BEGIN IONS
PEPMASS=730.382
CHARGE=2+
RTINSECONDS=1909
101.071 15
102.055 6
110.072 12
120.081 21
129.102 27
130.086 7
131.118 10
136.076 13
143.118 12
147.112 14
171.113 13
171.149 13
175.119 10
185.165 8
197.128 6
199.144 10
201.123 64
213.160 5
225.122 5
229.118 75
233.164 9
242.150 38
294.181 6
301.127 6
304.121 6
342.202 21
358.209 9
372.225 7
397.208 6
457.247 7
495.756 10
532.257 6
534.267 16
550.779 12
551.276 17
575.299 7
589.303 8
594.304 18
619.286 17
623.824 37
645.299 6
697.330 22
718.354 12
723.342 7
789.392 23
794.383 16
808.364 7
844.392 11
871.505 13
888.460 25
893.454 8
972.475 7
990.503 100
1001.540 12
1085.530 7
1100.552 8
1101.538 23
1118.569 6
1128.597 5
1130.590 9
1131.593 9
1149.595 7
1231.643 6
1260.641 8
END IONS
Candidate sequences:
- DIIQPVAEHYFK, secure
PTMs: none
Chemical formula: C69H102N16O19
Monoisotopic mass: 1458.7507 Da
Cleavages seen: 10 of 11
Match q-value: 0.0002
Neutral mass: 1458.749 Da
Order not fixed by the main ion series: D1-I2
Peak identities: 147.11 (y1) | 294.18 (y2) | 457.25 (y3) | 594.30 (y4) | 723.34 (y5) | 794.38 (y6) | 893.45 (y7) | 990.50 (y8) | 495.76 (y8(2+)) | 1118.57 (y9) | 1231.64 (y10) | 229.12 (b2) | 342.20 (b3) | 129.10 (y1-H2O) | 130.09 (y1-NH3) | 1100.55 (y9-H2O) | 1101.54 (y9-NH3) | 550.78 (y9-H2O(2+)) | 551.28 (y9-NH3(2+)) | 201.12 (a2) | 143.12 (int VA-CO) | 171.11 (int VA) | 197.13 (int PV) | 242.15 (int IQ) | 301.13 (int HY) | 397.21 (int PVAE) | 534.27 (int PVAEH) | 697.33 (int PVAEHY) | 101.07 (Imm-Q) | 102.06 (Imm-E) | 110.07 (Imm-H) | 120.08 (Imm-F) | 136.08 (Imm-Y)

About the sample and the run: This one is from Pocillopora acuta. Sample details: material: whole larvae (pool of 10); time: stage 4 settler. The digest was prepared with trypsin. Acquisition details: instrument Q Exactive HF, fragmentation HCD.